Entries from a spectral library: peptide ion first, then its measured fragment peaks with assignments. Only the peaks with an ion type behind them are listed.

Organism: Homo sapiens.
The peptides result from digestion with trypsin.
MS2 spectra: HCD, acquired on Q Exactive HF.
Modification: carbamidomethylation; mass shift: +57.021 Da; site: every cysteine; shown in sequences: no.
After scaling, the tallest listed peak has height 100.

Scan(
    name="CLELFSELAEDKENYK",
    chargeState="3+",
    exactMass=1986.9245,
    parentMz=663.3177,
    data=[(120.081,41,"Imm-F"),(129.102,44,"y1-H2O"),(133.043,22,"a1"),(136.075,25,"Imm-Y"),(147.112,24,"y1"),(246.127,100,"a2"),(274.122,26,"b2"),(310.176,16,"y2"),(403.166,26,"b3"),(555.276,10,"y9 2+"),(718.342,10,"b12 2+"),(736.851,14,"y12 2+"),(737.351,19,"y12 2+ isotope"),(857.913,19,"y14 2+"),(925.435,14,"y7"),(996.469,31,"y8"),(1109.549,15,"y9")]
)
Chance of being right: 99%